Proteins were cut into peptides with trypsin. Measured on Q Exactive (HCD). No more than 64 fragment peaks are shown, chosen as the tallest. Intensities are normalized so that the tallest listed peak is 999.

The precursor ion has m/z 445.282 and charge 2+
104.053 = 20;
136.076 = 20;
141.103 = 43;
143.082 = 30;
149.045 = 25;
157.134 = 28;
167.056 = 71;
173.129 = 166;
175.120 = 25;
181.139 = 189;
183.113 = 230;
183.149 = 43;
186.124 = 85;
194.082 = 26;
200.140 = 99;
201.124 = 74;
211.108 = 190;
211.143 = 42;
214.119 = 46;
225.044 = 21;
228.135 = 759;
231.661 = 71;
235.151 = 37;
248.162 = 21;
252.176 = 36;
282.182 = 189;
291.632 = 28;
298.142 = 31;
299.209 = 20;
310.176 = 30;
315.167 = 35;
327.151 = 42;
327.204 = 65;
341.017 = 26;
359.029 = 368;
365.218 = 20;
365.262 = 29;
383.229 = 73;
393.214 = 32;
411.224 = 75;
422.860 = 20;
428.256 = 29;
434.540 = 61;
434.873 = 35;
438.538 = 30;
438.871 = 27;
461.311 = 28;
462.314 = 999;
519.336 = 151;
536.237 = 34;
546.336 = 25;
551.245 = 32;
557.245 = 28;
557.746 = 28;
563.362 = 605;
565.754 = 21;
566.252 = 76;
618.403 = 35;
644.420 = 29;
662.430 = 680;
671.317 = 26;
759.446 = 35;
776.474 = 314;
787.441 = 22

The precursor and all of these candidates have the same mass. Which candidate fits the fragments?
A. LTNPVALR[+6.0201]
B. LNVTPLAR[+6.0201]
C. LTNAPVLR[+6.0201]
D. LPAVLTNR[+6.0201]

The answer is B.

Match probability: 99%
Labelled peaks:
173.13  internal-VT-28
181.14  y1
183.11  internal-VT-18
183.15  internal-PL-28
186.12  internal-NV-28
200.14  a2
201.12  internal-VT
211.11  b2-17
211.14  internal-PL
214.12  internal-NV
228.14  b2
231.66  y4^2
235.15  y2-17
252.18  y2
282.18  y5^2
299.21  a3
310.18  b3-17
315.17  internal-NVT
327.20  b3
365.26  y3
383.23  internal-TPLA
411.22  b4-17
428.26  b4
462.31  y4
546.34  y5-17
563.36  y5
644.42  y6-18
662.43  y6
759.45  y7-17
776.47  y7